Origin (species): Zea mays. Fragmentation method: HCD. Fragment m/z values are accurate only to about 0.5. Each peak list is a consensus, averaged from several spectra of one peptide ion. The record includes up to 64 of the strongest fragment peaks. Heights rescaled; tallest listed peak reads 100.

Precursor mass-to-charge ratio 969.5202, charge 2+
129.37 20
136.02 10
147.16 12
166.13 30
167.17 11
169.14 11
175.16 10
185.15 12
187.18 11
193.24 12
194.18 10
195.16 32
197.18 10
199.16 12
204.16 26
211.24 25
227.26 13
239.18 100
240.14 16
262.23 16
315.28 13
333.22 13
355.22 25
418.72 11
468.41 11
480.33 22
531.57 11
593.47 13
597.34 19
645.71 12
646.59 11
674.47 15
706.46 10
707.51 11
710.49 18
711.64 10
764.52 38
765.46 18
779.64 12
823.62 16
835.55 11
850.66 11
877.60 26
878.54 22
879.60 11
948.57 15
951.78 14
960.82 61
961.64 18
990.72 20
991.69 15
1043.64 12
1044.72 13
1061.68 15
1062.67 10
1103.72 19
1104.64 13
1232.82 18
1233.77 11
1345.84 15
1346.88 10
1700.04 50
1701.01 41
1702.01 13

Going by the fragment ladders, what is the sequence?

With a charge of 2+, the precursor at m/z 969.5202 amounts to 1937.026 Da as a neutral molecule.

y series from the C-terminal end, starting value H2O + H+ (19.018):
y1 147.16: +128.14 = K/Q
y2 204.16: +57.00 = G
y3 333.22: +129.06 = E
y4 480.33: +147.11 = F
y5 593.47: +113.14 = L/I
y6 707.51: +114.04 = N
y7 764.52: +57.01 = G
y8 877.60: +113.08 = L/I
y9 990.72: +113.12 = L/I
y10 1103.72: +113.00 = L/I
y11 1232.82: +129.10 = E
y? 1700.04: +467.22 = an open gap
Gap between the last y ion and the whole peptide (MH+): 237.99 = maybe H + T; order not shown

b fragments, read from the N-terminus, starting with one proton (1.007):
b2 239.18: +238.17 = maybe H + T; order not shown
b? 706.46: +467.28 = an open gap
b? 835.55: +129.09 = E
b? 948.57: +113.02 = L/I
b? 1061.68: +113.11 = L/I

Result: <238.17><467.28>ELLLGNLFEG(K/Q), incomplete where a mass is shown. L is written for L/I.

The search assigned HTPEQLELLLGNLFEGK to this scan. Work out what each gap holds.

238.17 Da is HT, whose residues add up to 238.107.
467.28 Da is PEQL, whose residues add up to 467.238.
The peptide's calculated mass is 1937.026 Da.

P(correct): 99%
Fragment annotation: 147.16 y1 | 204.16 y2 | 333.22 y3 | 480.33 y4 | 593.47 y5 | 707.51 y6 | 764.52 y7 | 877.60 y8 | 990.72 y9 | 1103.72 y10 | 1232.82 y11 | 1700.04 y15 | 850.66 y15++ | 239.18 b2 | 706.46 b6 | 835.55 b7 | 948.57 b8 | 1061.68 b9 | 531.57 b9++ | 187.18 y2-NH3 | 315.28 y3-H2O | 1043.64 b9-H2O | 1044.72 b9-NH3 | 211.24 a2 | 1345.84 y12 or b12 | 960.82 parent-H2O++ | 765.46 y7 13C | 991.69 y9 13C | 1062.67 b9 13C | 1104.64 y10 13C | 1233.77 y11 13C | 1701.01 y15 13C